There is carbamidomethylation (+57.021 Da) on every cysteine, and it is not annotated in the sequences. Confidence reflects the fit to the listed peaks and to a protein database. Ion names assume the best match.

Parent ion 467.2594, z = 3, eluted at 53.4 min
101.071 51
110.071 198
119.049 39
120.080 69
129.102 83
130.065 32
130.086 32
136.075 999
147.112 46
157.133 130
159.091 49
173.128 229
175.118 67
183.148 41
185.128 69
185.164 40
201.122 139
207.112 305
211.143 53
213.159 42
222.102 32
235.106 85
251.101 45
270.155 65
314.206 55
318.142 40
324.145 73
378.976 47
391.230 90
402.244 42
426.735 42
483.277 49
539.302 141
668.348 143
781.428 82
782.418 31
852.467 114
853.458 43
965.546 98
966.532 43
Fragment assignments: {"175.118": "y(1) +R", "402.244": "y(3) +LN", "539.302": "y(4) +H", "270.155": "y(4) 2+", "668.348": "y(5) +E", "781.428": "y(6) +I", "852.467": "y(7) +A", "426.735": "y(7) 2+", "965.546": "y(8) +L", "483.277": "y(8) 2+", "235.106": "b(2) +AY", "318.142": "b(3)-H2O", "207.112": "a(2)", "157.133": "int LA-CO", "173.128": "int TV-CO", "185.128": "int LA", "185.164": "int VL-CO", "201.122": "int TV", "213.159": "int VL", "314.206": "int TVL", "110.071": "immonium H", "136.075": "immonium Y"}
Potential peptides:
#1 AYTVLAIEHLNR (confident, 99%)
Elemental formula: C63H102N18O18 | Theoretical neutral mass: 1398.7619 Da | Intensity explained: 78% | Bonds covered: 8 of 11 | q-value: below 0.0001 | Protein's organism: Nitrospira moscoviensis

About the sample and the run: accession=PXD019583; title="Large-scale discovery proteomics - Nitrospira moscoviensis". The sample was obtained from Nitrospira moscoviensis. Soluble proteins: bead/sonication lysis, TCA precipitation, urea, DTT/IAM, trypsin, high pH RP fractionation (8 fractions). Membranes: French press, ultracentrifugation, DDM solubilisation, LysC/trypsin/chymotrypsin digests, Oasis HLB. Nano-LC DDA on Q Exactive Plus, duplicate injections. The sample: run type: fraction series; strain: M-1; genome: NZ_CP011801.1; material: cells; medium: NOB mineral salts medium with nitrite; setting: membrane bioreactor, steady state; extract: soluble protein fraction, high pH reversed-phase fractionated; fraction: high pH fraction 8. Cleaved with trypsin.